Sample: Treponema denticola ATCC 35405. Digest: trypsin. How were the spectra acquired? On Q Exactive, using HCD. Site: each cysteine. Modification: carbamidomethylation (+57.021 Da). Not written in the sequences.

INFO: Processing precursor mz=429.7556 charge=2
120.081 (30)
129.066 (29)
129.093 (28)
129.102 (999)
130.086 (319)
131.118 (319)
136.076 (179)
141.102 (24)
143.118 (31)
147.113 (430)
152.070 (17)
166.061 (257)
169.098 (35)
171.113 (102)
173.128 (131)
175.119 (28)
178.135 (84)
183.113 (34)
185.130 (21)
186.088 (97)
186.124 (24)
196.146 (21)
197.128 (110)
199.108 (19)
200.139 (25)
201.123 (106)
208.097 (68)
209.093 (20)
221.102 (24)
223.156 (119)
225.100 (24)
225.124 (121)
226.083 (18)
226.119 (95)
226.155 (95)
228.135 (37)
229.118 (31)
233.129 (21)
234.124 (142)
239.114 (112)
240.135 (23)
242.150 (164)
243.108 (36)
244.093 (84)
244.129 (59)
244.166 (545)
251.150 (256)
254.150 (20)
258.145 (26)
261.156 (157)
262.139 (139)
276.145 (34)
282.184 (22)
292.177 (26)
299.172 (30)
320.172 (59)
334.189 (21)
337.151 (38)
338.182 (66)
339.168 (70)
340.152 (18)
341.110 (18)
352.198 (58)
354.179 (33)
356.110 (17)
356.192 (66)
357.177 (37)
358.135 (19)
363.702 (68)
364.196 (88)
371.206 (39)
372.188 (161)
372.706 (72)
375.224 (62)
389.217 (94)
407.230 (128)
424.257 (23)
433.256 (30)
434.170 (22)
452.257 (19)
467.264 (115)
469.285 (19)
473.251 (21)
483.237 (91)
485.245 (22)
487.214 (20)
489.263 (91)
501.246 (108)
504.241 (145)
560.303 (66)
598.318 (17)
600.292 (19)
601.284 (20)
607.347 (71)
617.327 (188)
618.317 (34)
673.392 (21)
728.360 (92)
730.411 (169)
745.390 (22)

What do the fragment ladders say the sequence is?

Neutral mass 857.497 Da (precursor m/z 429.7556, 2+).

y ladder from the C-terminus, baseline water + proton = 19.018:
y1 147.113: +128.095 = K
y2 262.139: +115.026 = D
y3 375.224: +113.085 = L/I
y4 489.263: +114.039 = N
y5 560.303: +71.040 = A
y6 673.392: +113.089 = L/I
y7 730.411: +57.019 = G
Final y -> MH+: 128.09 = K

Record: peptide KGLANLDK, matched; mass 857.497 Da, calculated. These steps cannot tell L from I.

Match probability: 99%
Assignments: [(129.102, "y1-H2O"), (130.086, "y1-NH3"), (147.113, "y1"), (169.098, "b2-NH3"), (186.124, "b2"), (244.129, "y2-H2O"), (262.139, "y2"), (282.184, "b3-NH3"), (375.224, "y3"), (467.264, "b5-NH3"), (489.263, "y4"), (560.303, "y5"), (673.392, "y6"), (730.411, "y7")]